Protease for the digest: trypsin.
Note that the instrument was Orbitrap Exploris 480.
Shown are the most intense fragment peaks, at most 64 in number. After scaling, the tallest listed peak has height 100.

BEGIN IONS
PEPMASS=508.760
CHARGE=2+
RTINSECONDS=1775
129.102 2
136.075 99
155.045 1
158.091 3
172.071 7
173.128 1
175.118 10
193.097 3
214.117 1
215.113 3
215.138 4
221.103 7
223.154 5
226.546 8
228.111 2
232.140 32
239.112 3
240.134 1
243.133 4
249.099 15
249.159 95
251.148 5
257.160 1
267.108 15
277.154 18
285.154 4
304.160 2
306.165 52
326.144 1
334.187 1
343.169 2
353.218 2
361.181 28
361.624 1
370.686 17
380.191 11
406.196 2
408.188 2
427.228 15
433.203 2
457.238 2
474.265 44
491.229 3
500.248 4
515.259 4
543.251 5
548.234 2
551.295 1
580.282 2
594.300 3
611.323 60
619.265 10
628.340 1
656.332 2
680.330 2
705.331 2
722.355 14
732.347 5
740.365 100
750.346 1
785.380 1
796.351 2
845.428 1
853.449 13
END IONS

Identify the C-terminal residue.
R = arginine.

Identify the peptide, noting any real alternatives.
YIEHIEGR, probability 99%

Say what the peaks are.
- 740.365: y6
- 136.075: imm(Y)
- 249.159: a2
- 611.323: y5
- 306.165: y5^2
- 474.265: y4
- 232.140: y2
- 361.181: y3
- 277.154: b2
- 370.686: y6^2
- 267.108: int(EH)
- 427.228: y7^2
- 249.099: int(EH-18)
- 722.355: y6-18
- 853.449: y7
- 380.191: int(IEH)
- 175.118: y1
- 251.148: int(HI)
- 543.251: b4
- 223.154: int(HI-28)
- 243.133: int(IE)
- 500.248: p-17^2
- 215.138: int(IE-28)
- 515.259: a4
- 215.113: y2-17
- 158.091: y1-17
- 594.300: y5-17
- 239.112: int(EH-28)
- 457.238: y4-17
- 656.332: b5
- 406.196: b3
- 343.169: y3-18
- 785.380: b6
- 628.340: a5